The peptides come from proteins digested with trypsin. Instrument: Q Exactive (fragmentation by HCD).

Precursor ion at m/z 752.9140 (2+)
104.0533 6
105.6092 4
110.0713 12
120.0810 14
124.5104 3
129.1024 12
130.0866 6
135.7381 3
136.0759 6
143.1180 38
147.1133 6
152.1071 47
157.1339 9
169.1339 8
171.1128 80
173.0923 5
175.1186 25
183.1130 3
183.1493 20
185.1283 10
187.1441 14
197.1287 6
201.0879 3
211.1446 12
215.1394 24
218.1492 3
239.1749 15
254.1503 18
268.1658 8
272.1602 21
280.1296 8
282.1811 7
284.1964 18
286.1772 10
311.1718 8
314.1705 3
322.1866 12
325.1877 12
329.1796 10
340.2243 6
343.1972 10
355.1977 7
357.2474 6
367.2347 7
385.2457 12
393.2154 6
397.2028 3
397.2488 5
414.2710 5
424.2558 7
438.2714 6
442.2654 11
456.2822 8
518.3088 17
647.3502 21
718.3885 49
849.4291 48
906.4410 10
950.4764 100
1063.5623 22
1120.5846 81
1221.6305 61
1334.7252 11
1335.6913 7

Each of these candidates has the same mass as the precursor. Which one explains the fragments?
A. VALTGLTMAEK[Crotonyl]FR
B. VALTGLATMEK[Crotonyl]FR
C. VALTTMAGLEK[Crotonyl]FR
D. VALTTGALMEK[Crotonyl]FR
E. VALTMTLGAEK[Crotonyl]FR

A (VALTGLTMAEK[Crotonyl]FR). Ion matches (b and y): 15 for A, 13 for B, 10 for C, 10 for D and 11 for E.

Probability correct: 99%
Peak assignments: immonium M at 104.0533; immonium F at 120.0810; a2 at 143.1180; internal-AL-CO at 157.1339; b2 at 171.1128; internal-AE-CO at 173.0923; y1 at 175.1186; internal-AL at 185.1283; internal-LT-CO at 187.1441; internal-LT-H2O at 197.1287; internal-AE at 201.0879; internal-LT at 215.1394; internal-LTG-H2O at 254.1503; internal-ALT-H2O at 268.1658; internal-LTG at 272.1602; b3 at 284.1964; internal-ALT at 286.1772; y2 at 322.1866; internal-ALTG at 343.1972; a4 at 357.2474; b4-H2O at 367.2347; b4 at 385.2457; a5 at 414.2710; b5-H2O at 424.2558; b5 at 442.2654; y3 at 518.3088; y4 at 647.3502; y5 at 718.3885; y6 at 849.4291; y7 at 950.4764; y8 at 1063.5623; y9 at 1120.5846; y10 at 1221.6305; y11 at 1334.7252